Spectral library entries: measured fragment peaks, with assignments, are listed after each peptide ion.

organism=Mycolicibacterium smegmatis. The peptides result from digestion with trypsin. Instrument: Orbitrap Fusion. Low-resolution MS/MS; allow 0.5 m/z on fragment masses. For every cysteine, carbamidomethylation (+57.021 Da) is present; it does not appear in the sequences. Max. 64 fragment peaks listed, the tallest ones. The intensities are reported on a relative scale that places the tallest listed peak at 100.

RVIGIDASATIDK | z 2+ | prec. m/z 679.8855
129.12 = 72 = a(1) or y(1)-H2O
130.14 = 48
147.13 = 82 = y(1)
157.25 = 14
159.20 = 16
175.06 = 44
209.27 = 20
212.06 = 15
213.10 = 15
226.16 = 20
227.05 = 17
229.98 = 14
256.13 = 19 = b(2)
258.14 = 17
262.15 = 100 = y(2)
280.11 = 23
288.19 = 17
330.23 = 15
343.34 = 17
369.25 = 21 = b(3)
375.18 = 14 = y(3)
384.37 = 16
397.62 = 21
420.35 = 15
427.49 = 14
436.05 = 27
445.01 = 15
463.17 = 14
483.90 = 15
492.98 = 18 = b(10)^2+
514.14 = 18
539.39 = 17 = b(5)
578.37 = 17
583.67 = 20
596.09 = 25
604.23 = 17
654.39 = 44 = b(6)
655.52 = 19 = b(6) iso1
670.66 = 18
671.42 = 34
672.67 = 20
705.38 = 33 = y(7)
706.54 = 36
725.44 = 23 = b(7)
731.34 = 16
784.52 = 17 = a(8)
794.29 = 30
812.47 = 30 = b(8)
855.42 = 29
883.52 = 44 = b(9)
913.48 = 22
940.49 = 19
957.37 = 21
966.45 = 26
967.40 = 24
984.51 = 70 = b(10)
985.44 = 25 = b(10) iso1
1069.67 = 49
1070.55 = 19
1079.52 = 56
1097.83 = 44
1098.58 = 15
1212.68 = 55 = b(12)
1213.74 = 28 = b(12) iso1
Match confidence: secure

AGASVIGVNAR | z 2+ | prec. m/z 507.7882
129.08 = 16 = b(2)
136.10 = 10
141.08 = 4
143.09 = 5
155.12 = 9
157.04 = 4
158.01 = 3
159.10 = 12
169.21 = 3
171.09 = 8
175.15 = 15 = y(1)
183.12 = 6
185.22 = 5
187.11 = 4
195.06 = 3
197.19 = 4
198.14 = 6
200.11 = 11 = b(3)
213.25 = 4
216.14 = 4
240.19 = 10
241.16 = 3
242.15 = 7
252.17 = 4
254.19 = 7
269.15 = 28 = b(4)-H2O
287.14 = 9 = b(4)
297.17 = 20
315.23 = 7 = y(6)^2+
340.23 = 13
341.20 = 7
343.22 = 7 = y(3)-NH3
358.26 = 10 = a(5)
360.34 = 9 = y(3)
368.27 = 16 = b(5)-H2O
382.15 = 3
386.22 = 4 = b(5)
404.63 = 2
410.25 = 3
453.32 = 4
459.25 = 11 = y(4)
482.25 = 2
499.30 = 4
516.33 = 90 = y(5)
517.29 = 14 = y(5) iso1
545.54 = 2
560.35 = 3
567.32 = 6
612.39 = 5 = y(6)-NH3
629.40 = 100 = y(6)
630.42 = 21 = y(6) iso1
673.47 = 5
674.56 = 3
682.31 = 4
711.53 = 3 = y(7)-NH3
715.43 = 3
728.46 = 23 = y(7)
729.44 = 6 = y(7) iso1
772.53 = 3
815.53 = 22 = y(8)
816.49 = 6 = y(8) iso1
845.39 = 3
886.58 = 4 = y(9)
902.39 = 7
Match confidence: secure

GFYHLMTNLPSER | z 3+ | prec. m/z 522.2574
127.11 = 6
130.09 = 5
131.13 = 8
136.04 = 4 = immonium Y
141.09 = 9
157.11 = 5 = y(1)-H2O
157.98 = 6
159.09 = 17
175.08 = 47 = y(1)
176.04 = 7
177.15 = 9 = a(2)
184.20 = 4
185.07 = 10
187.07 = 11 = b(2)-H2O
215.00 = 5
232.19 = 7
244.66 = 21 = y(4)^2+
256.08 = 18
258.16 = 8
274.07 = 12
284.09 = 7
288.14 = 38
289.12 = 7
301.14 = 10 = y(5)^2+
337.46 = 7
345.13 = 6
373.12 = 5 = y(3)-H2O
384.19 = 5
385.13 = 5
391.27 = 21 = y(3)
414.19 = 5
470.37 = 9
471.31 = 8
472.31 = 24
473.18 = 11
483.18 = 6
488.22 = 100 = y(4)
489.18 = 30 = y(4) iso1
543.32 = 7
547.20 = 5
590.27 = 6
601.35 = 7 = y(5)
602.38 = 5
618.28 = 12 = b(5)
619.36 = 7
654.46 = 6
660.36 = 11
671.41 = 18
672.44 = 11
673.41 = 13
715.48 = 7 = y(6)
749.40 = 5 = b(6)
759.41 = 8
760.33 = 5
770.55 = 6
771.45 = 7
772.54 = 5
832.45 = 5
885.47 = 17
886.49 = 11
887.49 = 5
947.34 = 5
964.51 = 10 = b(8)
965.47 = 5 = b(8) iso1
Match confidence: secure

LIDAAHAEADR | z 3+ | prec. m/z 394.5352
120.19 = 11
129.14 = 60
130.13 = 34
132.05 = 11
147.12 = 10
151.08 = 9
156.05 = 8
156.95 = 7
158.03 = 16
159.01 = 53
160.12 = 9
173.13 = 12
175.15 = 52 = y(1)
178.20 = 10
181.23 = 22 = y(3)^2+
183.07 = 18
185.02 = 11
187.13 = 27
195.23 = 9
197.20 = 6
199.17 = 34 = a(2)
200.09 = 13
201.17 = 16
204.08 = 6
209.18 = 40 = b(2)-H2O
210.13 = 7
212.14 = 6
222.23 = 7
227.03 = 8
229.18 = 13
230.03 = 9
232.14 = 10
255.10 = 11
272.03 = 13
274.20 = 11
280.26 = 22
302.29 = 9 = b(6)-H2O^2+
341.06 = 19
349.73 = 87 = y(6)^2+
361.23 = 23 = y(3)
367.36 = 20
381.02 = 9
385.36 = 17 = y(7)^2+
402.96 = 8
420.56 = 8
437.17 = 9
456.32 = 9
473.23 = 10 = y(4)-NH3
478.34 = 18 = y(9)^2+
480.43 = 8
490.22 = 33 = y(4)
491.32 = 13 = y(4) iso1
557.52 = 10
558.35 = 18
559.24 = 7
560.20 = 9
561.31 = 100 = y(5)
562.14 = 27 = y(5) iso1
659.33 = 28
660.49 = 9
669.53 = 6
698.43 = 32 = y(6)
769.53 = 15 = y(7)
840.40 = 6 = y(8)
Match confidence: secure

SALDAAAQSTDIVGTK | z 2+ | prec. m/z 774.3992
129.09 = 43 = y(1)-H2O
130.07 = 60
131.11 = 43
143.04 = 28
147.07 = 31 = y(1)
159.07 = 83 = b(2)
173.21 = 38
175.11 = 75
183.12 = 54
185.07 = 77
187.18 = 43
199.18 = 34
200.18 = 55
201.14 = 30
209.00 = 41
212.06 = 32
213.16 = 28
226.08 = 32
228.09 = 65
229.17 = 33
230.16 = 52
255.14 = 42
272.08 = 35 = b(3)
298.09 = 28
300.27 = 61
305.17 = 71 = y(3)
327.08 = 45
343.19 = 32
371.22 = 51
387.22 = 34 = b(4)
392.08 = 72
400.24 = 67
404.28 = 40 = y(4)
413.22 = 44
440.22 = 85 = b(5)-H2O
441.29 = 56
458.23 = 29 = b(5)
466.41 = 29
485.24 = 32
504.31 = 100
511.26 = 41 = b(6)-H2O
516.47 = 34
517.33 = 45 = y(5)
520.28 = 29
541.41 = 27
604.01 = 30
624.34 = 27
643.43 = 29
645.13 = 27
687.57 = 32
710.42 = 28 = b(8)-H2O
733.45 = 37 = y(7)
751.79 = 39
765.38 = 29 = precursor-H2O^2+
820.36 = 79 = y(8)
869.57 = 33
905.77 = 27
948.49 = 61 = y(9)
949.52 = 40 = y(9) iso1
1019.58 = 78 = y(10)
1046.45 = 27
1056.65 = 27
1090.59 = 97 = y(11)
1161.58 = 27 = y(12)
Match confidence: secure